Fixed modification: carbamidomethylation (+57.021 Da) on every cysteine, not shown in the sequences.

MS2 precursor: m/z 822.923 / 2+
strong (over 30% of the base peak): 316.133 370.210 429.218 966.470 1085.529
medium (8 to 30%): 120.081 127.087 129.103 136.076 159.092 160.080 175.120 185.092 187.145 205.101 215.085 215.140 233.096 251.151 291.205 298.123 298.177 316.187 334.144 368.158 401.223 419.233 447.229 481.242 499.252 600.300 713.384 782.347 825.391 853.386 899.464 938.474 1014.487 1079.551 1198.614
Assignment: MTTLIADWLTEHLT (99%)
Modifications: none
Theoretical neutral mass: 1643.8229 Da
Explained intensity: 66%
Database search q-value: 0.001
Protein's organism: Candidatus Nitrospira
Observed mass: 1643.831 Da
Residues the ladder does not order: M1-T2, H12-T14
Peak identities: Imm-W = 159.092; a2 = 205.101; b2-H2O = 215.085; y2-H2O = 215.140; b2 = 233.096; int(HL) = 251.151; int(TTL-H2O) = 298.177; b3-H2O = 316.133; int(TTL) = 316.187; b3 = 334.144; int(TEH) = 368.158; y3 = 370.210; a4 = 419.233; b4-H2O = 429.218; b4 = 447.229; y4-H2O = 481.242; y4 = 499.252; y5 = 600.300; y6 = 713.384; y7 = 899.464; y8 = 1014.487; y9 = 1085.529; y10 = 1198.614

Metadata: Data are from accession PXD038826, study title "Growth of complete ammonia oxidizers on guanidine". Species: Candidatus Nitrospira inopinata. The protein sample was treated with trypsin for digestion. Note that the data were acquired on Q Exactive HF with HCD fragmentation.